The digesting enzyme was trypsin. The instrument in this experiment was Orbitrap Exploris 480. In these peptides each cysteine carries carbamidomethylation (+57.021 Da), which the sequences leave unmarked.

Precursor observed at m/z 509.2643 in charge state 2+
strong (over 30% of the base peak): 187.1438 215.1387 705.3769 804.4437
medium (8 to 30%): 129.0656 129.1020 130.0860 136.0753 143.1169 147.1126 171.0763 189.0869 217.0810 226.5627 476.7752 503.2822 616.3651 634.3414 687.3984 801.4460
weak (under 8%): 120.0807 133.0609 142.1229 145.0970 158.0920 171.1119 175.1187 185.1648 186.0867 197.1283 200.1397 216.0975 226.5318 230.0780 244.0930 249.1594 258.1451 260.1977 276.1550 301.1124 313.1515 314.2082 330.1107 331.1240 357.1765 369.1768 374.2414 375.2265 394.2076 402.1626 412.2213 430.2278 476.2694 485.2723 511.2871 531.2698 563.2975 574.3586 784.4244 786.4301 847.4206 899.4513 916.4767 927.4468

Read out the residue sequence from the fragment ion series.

The neutral mass calculated from the precursor m/z 509.2643 and charge 2+ is 1016.514 Da.

y ladder from the C-terminus, baseline water + proton = 19.018:
y1 147.1126: +128.0948 = K
y2 260.1977: +113.0851 = L/I
y3 374.2414: +114.0437 = N
y4 503.2822: +129.0408 = E
y5 616.3651: +113.0829 = L/I
y6 687.3984: +71.0333 = A
y7 801.4460: +114.0476 = N
y8 916.4767: +115.0307 = D
The last y ion falls 101.04 short of MH+, which corresponds to T

Take a proton (1.007) as the start and read the b series from the N-terminus:
b2 217.0810: +216.0737 = a mass that would fit D + T, or E + S
b3 331.1240: +114.0430 = N
b4 402.1626: +71.0386 = A

The matching peptide is TDNAIENIK; 1016.514 Da is its calculated mass. The ladders do not distinguish L from I.

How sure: confident, 99%
Identified fragments: 129.10 y1-H2O | 130.09 y1-NH3 | 147.11 y1 | 189.09 a2 | 217.08 b2 | 260.20 y2 | 301.11 DNA internal | 331.12 b3 | 357.18 IEN internal | 374.24 y3 | 402.16 b4 | 485.27 y4-H2O | 503.28 y4 | 616.37 y5 | 687.40 y6 | 784.42 y7-NH3 | 801.45 y7 | 899.45 y8-NH3 | 916.48 y8
Probable co-eluting peptide: TLVAASTVEK, charge 2, m/z 509.79; its peaks: 215.14 b2 | 276.16 y2 | 314.21 b3 | 375.23 y3 | 476.27 y4 | 634.34 y6 | 705.38 y7 | 804.44 y8